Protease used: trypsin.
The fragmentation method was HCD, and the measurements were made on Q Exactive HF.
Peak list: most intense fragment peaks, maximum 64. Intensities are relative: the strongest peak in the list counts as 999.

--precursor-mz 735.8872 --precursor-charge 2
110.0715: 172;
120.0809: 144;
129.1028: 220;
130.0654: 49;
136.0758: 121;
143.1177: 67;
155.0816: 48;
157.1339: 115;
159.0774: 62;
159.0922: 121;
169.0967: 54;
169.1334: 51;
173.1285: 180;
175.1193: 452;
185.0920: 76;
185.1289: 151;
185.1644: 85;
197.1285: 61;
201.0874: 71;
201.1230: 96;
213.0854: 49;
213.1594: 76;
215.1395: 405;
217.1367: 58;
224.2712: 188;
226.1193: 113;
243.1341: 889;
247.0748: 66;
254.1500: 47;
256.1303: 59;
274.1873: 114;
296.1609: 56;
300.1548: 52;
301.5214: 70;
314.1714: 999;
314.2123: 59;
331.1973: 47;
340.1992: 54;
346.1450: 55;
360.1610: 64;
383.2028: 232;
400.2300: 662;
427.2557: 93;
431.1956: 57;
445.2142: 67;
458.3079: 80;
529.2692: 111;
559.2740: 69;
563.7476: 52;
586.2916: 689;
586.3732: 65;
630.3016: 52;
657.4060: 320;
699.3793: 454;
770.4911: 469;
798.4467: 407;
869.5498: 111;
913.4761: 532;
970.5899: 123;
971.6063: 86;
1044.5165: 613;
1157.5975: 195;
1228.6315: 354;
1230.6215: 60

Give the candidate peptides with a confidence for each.
IEALMDVLGEPQR (confidence 0.99)

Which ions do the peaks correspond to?
| m/z | ion |
|---|---|
| 157.1339 | AL-CO internal |
| 175.1193 | y1 |
| 185.1289 | AL internal |
| 185.1644 | VL-CO internal |
| 201.0874 | EA internal |
| 213.1594 | VL internal |
| 215.1395 | a2 |
| 226.1193 | PQ internal |
| 243.1341 | b2 |
| 247.0748 | MD internal |
| 296.1609 | b3-H2O |
| 300.1548 | LGE internal |
| 314.1714 | b3 |
| 346.1450 | MDV internal |
| 360.1610 | LMD internal |
| 383.2028 | y3-NH3 |
| 400.2300 | y3 |
| 427.2557 | b4 |
| 431.1956 | ALMD internal |
| 445.2142 | EALM internal |
| 529.2692 | y4 |
| 586.2916 | y5 |
| 699.3793 | y6 |
| 798.4467 | y7 |
| 913.4761 | y8 |
| 1044.5165 | y9 |
| 1157.5975 | y10 |
| 1228.6315 | y11 |
Looks chimeric with: KTDDVAGDGTTTATVLAQALVR (3+, m/z 735.06): y2 274.1873, y4 458.3079, b5 559.2740, y6 657.4060, y7 770.4911